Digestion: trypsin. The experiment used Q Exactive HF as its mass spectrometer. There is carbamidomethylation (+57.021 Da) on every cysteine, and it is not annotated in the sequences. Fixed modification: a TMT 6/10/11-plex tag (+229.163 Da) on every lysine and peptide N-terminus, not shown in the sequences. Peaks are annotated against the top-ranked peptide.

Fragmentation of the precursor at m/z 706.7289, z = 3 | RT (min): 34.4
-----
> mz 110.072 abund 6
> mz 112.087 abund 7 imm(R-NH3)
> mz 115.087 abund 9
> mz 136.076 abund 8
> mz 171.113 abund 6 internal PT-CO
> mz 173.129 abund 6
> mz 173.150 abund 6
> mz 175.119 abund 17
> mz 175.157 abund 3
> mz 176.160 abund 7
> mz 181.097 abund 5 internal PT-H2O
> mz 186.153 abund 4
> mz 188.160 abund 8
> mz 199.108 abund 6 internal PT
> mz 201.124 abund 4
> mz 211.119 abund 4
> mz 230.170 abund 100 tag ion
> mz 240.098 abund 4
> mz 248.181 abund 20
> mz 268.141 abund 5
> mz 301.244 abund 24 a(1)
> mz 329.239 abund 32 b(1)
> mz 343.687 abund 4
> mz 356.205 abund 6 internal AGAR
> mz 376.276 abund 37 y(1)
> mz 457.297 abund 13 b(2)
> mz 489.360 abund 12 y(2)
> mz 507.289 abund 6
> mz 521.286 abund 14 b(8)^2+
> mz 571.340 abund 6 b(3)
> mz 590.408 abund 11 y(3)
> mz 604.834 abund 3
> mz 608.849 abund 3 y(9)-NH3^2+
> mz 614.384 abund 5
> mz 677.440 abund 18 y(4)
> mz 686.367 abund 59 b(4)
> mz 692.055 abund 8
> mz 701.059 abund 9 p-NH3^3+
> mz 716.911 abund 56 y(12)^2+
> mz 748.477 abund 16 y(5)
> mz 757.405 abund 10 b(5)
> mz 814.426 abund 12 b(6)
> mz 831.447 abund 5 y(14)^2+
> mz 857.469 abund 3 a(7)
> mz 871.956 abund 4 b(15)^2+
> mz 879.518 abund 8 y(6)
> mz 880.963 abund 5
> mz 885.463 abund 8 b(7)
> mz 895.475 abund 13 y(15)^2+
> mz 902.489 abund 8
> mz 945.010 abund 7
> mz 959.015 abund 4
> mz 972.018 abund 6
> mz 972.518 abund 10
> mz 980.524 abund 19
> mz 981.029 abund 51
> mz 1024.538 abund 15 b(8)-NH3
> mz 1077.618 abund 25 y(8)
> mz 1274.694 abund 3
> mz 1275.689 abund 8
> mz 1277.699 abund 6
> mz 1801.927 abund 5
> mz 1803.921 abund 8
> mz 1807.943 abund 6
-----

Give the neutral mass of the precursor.
The calculation (m/z − 1.00728) × 3 returns 2117.165 Da.

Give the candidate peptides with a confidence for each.
VQNDAGARPTMASTLK (confidence 99%)

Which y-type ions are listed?
y1, y2, y3, y4, y5, y6, y8, y12, y14 and y15.

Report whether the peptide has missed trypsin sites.
Zero.

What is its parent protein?
Uncharacterized protein (Synpcc7942_1434, Q31NA5), residues 154 to 169.